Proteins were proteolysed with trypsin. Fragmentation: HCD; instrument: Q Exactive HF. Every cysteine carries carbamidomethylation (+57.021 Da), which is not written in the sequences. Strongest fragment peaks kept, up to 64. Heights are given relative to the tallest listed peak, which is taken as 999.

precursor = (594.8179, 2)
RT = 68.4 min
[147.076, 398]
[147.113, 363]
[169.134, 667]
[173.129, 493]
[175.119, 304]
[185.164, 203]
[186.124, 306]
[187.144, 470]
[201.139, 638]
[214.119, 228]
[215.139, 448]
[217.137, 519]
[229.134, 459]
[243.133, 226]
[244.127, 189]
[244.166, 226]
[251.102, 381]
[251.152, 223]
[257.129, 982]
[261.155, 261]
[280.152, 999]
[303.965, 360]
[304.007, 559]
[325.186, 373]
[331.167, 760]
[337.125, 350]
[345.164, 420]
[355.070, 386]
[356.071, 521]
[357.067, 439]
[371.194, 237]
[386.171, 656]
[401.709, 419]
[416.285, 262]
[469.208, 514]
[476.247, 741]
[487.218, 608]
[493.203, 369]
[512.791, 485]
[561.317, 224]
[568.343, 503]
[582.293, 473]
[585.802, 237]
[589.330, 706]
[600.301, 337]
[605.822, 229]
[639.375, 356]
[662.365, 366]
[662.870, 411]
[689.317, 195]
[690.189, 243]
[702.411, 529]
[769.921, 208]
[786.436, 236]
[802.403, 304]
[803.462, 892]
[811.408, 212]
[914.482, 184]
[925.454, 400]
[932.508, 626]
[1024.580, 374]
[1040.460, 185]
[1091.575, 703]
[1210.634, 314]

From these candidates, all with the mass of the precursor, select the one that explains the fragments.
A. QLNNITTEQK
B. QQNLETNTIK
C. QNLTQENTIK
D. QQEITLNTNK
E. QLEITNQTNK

D
Matched b and y fragment ions: 1 for A, 3 for B, 1 for C, 9 for D and 3 for E.

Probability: 90%
Assignments:
ion	m/z
y1	147.113
a2	229.134
y2-NH3	244.127
b2	257.129
y2	261.155
QEI internal	371.194
b3	386.171
y4	476.247
b5-H2O	582.293
precursor-H2O^2+	585.802
y5	589.330
b5	600.301
y7-NH3	786.436
y7	803.462
y8-H2O	914.482
y8	932.508